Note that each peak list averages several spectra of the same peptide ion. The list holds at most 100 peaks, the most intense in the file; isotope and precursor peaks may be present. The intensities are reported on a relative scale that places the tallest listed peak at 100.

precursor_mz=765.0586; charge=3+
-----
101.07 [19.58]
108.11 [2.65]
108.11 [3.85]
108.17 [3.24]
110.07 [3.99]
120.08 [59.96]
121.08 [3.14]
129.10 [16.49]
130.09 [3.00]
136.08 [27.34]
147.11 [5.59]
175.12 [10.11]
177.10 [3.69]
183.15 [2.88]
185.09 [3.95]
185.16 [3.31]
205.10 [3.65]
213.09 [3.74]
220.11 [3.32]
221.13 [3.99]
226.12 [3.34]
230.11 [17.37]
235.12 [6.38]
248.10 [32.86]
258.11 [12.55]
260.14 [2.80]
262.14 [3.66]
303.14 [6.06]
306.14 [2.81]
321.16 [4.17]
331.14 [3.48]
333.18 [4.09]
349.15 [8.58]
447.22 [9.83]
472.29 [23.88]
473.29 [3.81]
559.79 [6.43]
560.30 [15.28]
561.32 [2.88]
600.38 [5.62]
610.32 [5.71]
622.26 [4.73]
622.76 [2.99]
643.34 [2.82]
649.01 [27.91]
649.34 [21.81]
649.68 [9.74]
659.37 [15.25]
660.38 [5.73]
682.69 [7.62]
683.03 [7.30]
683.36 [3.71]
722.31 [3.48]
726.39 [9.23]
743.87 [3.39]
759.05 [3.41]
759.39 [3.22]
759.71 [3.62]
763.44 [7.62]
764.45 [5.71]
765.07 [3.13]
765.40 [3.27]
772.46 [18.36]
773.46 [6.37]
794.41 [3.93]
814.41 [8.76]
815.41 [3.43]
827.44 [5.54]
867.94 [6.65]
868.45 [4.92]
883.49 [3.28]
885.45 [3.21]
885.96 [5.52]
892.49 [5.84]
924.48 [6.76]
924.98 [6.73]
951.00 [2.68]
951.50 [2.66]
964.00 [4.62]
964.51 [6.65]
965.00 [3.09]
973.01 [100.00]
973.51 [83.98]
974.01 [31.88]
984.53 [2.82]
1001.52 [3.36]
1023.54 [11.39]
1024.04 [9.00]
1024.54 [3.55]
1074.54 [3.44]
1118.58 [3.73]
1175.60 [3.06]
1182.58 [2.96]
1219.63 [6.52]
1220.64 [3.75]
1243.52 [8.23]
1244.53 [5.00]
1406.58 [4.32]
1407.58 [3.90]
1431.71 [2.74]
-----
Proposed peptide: (+43.01)-GFTPLFRPDTPEEYKPTVR, probability 0.99
Elemental formula: C105H157N27O31
Calculated monoisotopic mass: 2292.1539 Da
Backbone bonds with an ion: 13 of 18
Protein match: Glutathione S-transferase GstA (gstA, P0A9D2)
Taxon: Escherichia coli
Fragment ions: y1+ 175.12; y4+ 472.29; y5+ 600.38; y6+ 763.44; y7+ 892.49; y9+ 1118.58; y9++ 559.79; y10+ 1219.63; y10++ 610.32; y12+ 1431.71; y13++ 794.41; y14++ 867.94; y15++ 924.48; y16++ 973.01; y16+++ 649.01; y17++ 1023.54; y17+++ 682.69; b2+ 248.10; b3+ 349.15; b9+ 1074.54; y16-H2O++ 964.00; y16-NH3++ 964.51; b3-H2O+ 331.14; a2+ 220.11; a3+ 321.16; prec-H2O+++ 759.05; prec+++ 765.07; int(PD-CO) 185.09; int(PD) 213.09; int(PLFRPD) 726.39; immonium F 120.08; immonium Y 136.08; immonium F iso1 121.08; y4+ iso1 473.29; y16+++ iso1 649.34; y16+++ iso2 649.68; y17+++ iso1 683.03; y17+++ iso2 683.36; prec-H2O+++ iso1 759.39; prec-H2O+++ iso2 759.71; y6+ iso1 764.45; prec+++ iso1 765.40; y14++ iso1 868.45; y15++ iso1 924.98; y16-NH3++ iso1 965.00; y16++ iso1 973.51; y16++ iso2 974.01; y17++ iso1 1024.04; y17++ iso2 1024.54; y10+ iso1 1220.64

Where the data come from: Taxon: Escherichia coli. Fragmentation = HCD.